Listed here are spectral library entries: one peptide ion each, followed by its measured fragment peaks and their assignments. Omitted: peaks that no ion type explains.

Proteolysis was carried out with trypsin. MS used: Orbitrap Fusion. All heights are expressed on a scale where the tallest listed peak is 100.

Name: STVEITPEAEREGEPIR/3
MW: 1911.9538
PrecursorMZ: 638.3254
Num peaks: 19
161.0923 6 a2
171.0769 8 b2-H2O
175.1185 7 y1
183.1492 8 internal-PI-CO
189.0871 10 b2
201.1234 14 internal-TV
211.1438 6 internal-PI
229.1183 14 internal-VE
270.1447 21 b3-H2O
385.2555 6 y3
417.1967 13 b4
528.7743 7 y9++
632.3245 5 precursor-H2O+++
641.8222 57 y11++
692.3421 85 y12++
748.8875 92 y13++
804.4005 14 y14-H2O++
813.4089 100 y14++
862.9409 56 y15++
ID confidence: 99%

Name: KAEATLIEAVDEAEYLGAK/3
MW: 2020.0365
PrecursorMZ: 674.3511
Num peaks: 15
201.1234 18 y2-NH3
275.1706 26 y3
286.1408 16 internal-AVD
428.7430 16 b8++
551.3185 20 y5
614.3489 40 b6
680.3622 21 y6
727.4337 34 b7
751.3970 43 y7
856.4731 47 b8
862.4340 13 y8-H2O
880.4409 36 y8
927.5121 55 b9
995.4657 100 y9
1094.5339 23 y10
ID confidence: 99%

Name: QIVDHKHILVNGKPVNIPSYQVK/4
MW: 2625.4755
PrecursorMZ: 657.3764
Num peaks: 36
169.1325 7 internal-PV-CO
197.1280 9 internal-PV
214.1541 20 a2
242.1485 7 b2
311.1700 6 internal-PVN
361.1975 13 b6++
412.2173 9 internal-NIPS
438.2327 9 b4-H2O
476.2152 7 internal-PSYQ
477.2701 13 b8-H2O++
477.7636 20 b8-NH3++
533.8128 6 b9-H2O++
534.3059 14 b9-NH3++
572.8177 9 y10++
583.8403 9 b10-NH3++
624.3381 7 y5
625.3602 8 y22++++
652.8727 35 precursor-H2O++++
653.1227 89 precursor-NH3++++
653.3713 76 precursor-NH3++++ isotope
703.3858 7 b6-H2O
704.3746 6 b6-NH3
721.3875 100 b6
724.4119 10 y19+++
733.4192 9 b13-NH3++
771.9318 11 y14++
772.4313 18 y14++ isotope
790.4456 7 b14++
795.7838 16 y21+++
828.4755 19 y15++
834.4702 11 y7
885.0152 6 y16++
945.0399 12 b17-NH3++
948.5125 15 y8
953.5490 9 b17++
1144.6312 29 y10
ID confidence: 99%